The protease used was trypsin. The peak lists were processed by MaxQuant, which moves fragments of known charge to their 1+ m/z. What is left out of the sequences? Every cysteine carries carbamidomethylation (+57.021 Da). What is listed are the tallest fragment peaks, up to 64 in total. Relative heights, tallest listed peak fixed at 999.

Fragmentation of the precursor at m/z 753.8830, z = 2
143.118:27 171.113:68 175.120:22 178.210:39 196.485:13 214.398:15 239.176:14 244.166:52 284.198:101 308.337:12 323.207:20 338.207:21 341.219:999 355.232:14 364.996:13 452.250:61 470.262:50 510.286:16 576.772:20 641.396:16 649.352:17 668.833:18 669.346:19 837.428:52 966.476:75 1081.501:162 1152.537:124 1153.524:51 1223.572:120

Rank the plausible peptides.
GILAADESTGTMGKR (0.99)

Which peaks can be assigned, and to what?
175.120,y(1)
649.352,y(6)
837.428,y(8)
966.476,y(9)
1081.501,y(10)
1152.537,y(11)
576.772,y(11)(2+)
1223.572,y(12)
668.833,y(13)(2+)
171.113,b(2)
284.198,b(3)
355.232,b(4)
143.118,a(2)

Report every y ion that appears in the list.
y1, y6, y8, y9, y10, y11, y12 and y13.

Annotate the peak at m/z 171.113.
For m/z 171.113, the assignment is b(2): the first 2 residues (GI), charge 1+.